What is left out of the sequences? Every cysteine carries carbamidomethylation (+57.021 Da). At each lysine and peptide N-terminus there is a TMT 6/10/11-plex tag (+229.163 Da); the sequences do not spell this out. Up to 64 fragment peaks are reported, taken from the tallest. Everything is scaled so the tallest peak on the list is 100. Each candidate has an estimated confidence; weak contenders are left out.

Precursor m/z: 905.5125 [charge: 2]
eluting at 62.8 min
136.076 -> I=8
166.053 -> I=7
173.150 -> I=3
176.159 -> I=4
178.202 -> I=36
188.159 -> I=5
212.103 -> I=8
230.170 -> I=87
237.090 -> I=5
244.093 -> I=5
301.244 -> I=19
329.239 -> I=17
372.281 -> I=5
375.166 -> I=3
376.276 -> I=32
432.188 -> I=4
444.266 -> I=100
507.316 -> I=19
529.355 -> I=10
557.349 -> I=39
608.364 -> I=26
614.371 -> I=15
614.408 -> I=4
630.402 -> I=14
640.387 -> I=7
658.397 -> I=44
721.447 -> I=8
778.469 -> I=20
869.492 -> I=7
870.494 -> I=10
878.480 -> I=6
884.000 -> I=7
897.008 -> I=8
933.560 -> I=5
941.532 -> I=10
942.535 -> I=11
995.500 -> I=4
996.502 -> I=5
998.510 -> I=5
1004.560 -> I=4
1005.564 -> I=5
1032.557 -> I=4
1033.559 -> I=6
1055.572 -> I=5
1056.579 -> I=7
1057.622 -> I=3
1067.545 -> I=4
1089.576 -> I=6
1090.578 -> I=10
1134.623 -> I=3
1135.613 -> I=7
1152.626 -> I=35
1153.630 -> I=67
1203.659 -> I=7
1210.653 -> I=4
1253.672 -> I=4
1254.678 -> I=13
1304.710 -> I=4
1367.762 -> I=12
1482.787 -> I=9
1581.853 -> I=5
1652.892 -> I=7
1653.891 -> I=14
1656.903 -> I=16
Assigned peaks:
  376.276 y1
  507.316 y2
  608.364 y3
  721.447 y4
  778.469 y5
  941.532 y6
  1055.572 y7
  1152.626 y8
  1253.672 y9
  329.239 b1
  444.266 b2
  557.349 b3
  658.397 b4
  869.492 b6
  1032.557 b7
  1089.576 b8
  1134.623 y8-H2O
  640.387 b4-H2O
  301.244 a1
  529.355 a3
  630.402 a4
  1004.560 a7
  212.103 int. PN
  375.166 int. PNY
  432.188 int. PNYG
  136.076 Y immonium
  230.170 whole tag
  942.535 y6 13C
Candidates, best first:
* VDLTPNYGLTMK [0.99]
Modified residues: only the fixed ones
Elemental formula: C76[13C]8H138N16[15N]2O23S
Theoretical neutral mass: 1809.0112 Da
Error: -0.4 ppm
Share of listed intensity explained: 62%
Cleavages seen: 11 of 11
Protein's organism: Mus musculus
Neutral mass: 1809.010 Da
Residues whose order the peaks leave open: none

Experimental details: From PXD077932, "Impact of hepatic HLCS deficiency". The biological source of the sample is Mus musculus. Sample conditions: run type: fraction series; material: liver; genotype: Hlcs floxed; time: 24 h fasted; tmt mix: eGFP-injected control and iCre-injected Hlcs liver knockout; fraction: 10. Peptides were produced with trypsin as the protease. Spectra were acquired by HCD fragmentation; the instrument was Orbitrap Fusion Lumos.